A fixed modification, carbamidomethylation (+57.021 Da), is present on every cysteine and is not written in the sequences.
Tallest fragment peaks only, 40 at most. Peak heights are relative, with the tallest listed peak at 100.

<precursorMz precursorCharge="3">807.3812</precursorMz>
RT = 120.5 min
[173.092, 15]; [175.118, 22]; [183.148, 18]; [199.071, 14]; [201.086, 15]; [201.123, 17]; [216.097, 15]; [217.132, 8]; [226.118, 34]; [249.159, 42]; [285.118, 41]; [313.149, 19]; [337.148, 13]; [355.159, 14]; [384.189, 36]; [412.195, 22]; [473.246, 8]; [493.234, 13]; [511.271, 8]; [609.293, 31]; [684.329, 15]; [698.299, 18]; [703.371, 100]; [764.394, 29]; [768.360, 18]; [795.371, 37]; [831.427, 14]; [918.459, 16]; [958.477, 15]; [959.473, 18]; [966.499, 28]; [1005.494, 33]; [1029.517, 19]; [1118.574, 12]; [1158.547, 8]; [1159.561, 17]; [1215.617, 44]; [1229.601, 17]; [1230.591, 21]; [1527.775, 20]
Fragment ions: y7 at 703.371 | y12 at 1215.617 | b3-H3PO4 at 285.118 | b8-H3PO4 at 795.371 | b4-H3PO4 at 384.189 | internal QP at 226.118 | y10 at 1005.494 | b7-H3PO4 at 609.293 | y16++ at 764.394 | y1 at 175.118 | internal PGAW at 412.195 | y16 at 1527.775 | internal SQP at 313.149 | internal LS at 201.123 | y9 at 918.459 | b2 at 216.097 | y8 at 831.427 | b2-NH3 at 199.071 | y5 at 493.234 | y11 at 1118.574
Proposed sequence: SQS(ph)VPGAWPGASPLSSQPLSGSSR (98%)
Mods: phosphorylation on S3; Matched intensity: 63%; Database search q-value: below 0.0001; Residues whose order the peaks leave open: S1-Q2, S3-W8, P9-S12, P18-L19, S20-S23

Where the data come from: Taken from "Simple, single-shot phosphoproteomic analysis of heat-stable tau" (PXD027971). Species listed for the study: Macaca mulatta and Rattus norvegicus. Sample details: material: dorsolateral prefrontal cortex; time: 15.5 years of age; age group: young; extract: heat-stable fraction, TiO2 phosphopeptide enrichment. Digest: trypsin. The instrument was Q Exactive.